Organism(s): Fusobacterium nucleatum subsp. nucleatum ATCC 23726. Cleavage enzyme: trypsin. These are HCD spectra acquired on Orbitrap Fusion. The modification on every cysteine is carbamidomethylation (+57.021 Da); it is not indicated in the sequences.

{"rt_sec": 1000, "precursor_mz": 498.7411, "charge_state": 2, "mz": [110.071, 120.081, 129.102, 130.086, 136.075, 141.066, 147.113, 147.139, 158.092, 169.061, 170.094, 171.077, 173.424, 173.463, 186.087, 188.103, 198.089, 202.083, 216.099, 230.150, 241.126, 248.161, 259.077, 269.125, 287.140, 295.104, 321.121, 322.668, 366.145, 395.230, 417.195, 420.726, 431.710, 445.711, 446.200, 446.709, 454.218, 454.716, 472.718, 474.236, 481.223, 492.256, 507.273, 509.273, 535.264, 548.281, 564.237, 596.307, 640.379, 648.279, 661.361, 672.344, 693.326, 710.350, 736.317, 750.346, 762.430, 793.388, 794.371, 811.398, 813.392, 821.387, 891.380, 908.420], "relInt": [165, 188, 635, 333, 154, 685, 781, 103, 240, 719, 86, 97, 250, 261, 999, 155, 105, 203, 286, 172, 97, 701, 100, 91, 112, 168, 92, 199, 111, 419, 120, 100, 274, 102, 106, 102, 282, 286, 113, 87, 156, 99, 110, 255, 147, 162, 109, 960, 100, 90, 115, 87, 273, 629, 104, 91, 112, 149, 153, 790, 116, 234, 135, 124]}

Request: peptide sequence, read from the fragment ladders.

The neutral mass is 995.468 Da for the 2+ precursor at m/z 498.7411.

y series, reading in from the C-terminus, initial value water plus a proton (19.018):
y1 147.113: +128.095 = K
y2 248.161: +101.048 = T
y3 395.230: +147.069 = F
y4 509.273: +114.043 = N
y5 596.307: +87.034 = S
y6 710.350: +114.043 = N
y7 811.398: +101.048 = T
What remains between the final y ion and the whole peptide (MH+)? 185.08 = a gap consistent with A + N, or G + Q

So far the sequence reads [185.08]TNSNFTK, with masses in place of the unread parts.

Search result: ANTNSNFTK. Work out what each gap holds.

185.08 Da is AN, whose residues add up to 185.080.
Whole peptide: calculated 995.467 Da, measured 995.468.

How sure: almost certain, 99%
Assigned peaks: 147.113: y1 | 248.161: y2 | 395.230: y3 | 509.273: y4 | 596.307: y5 | 710.350: y6 | 811.398: y7 | 186.087: b2 | 129.102: y1-18 | 130.086: y1-17 | 230.150: y2-18 | 693.326: y6-17 | 793.388: y7-18 | 794.371: y7-17 | 908.420: y8-17 | 454.218: y8-18(2+) | 454.716: y8-17(2+) | 169.061: b2-17 | 269.125: b3-18 | 158.092: a2 | 188.103: int NT-28 | 198.089: int NT-18 | 202.083: int NS | 216.099: int NT | 120.081: imm. F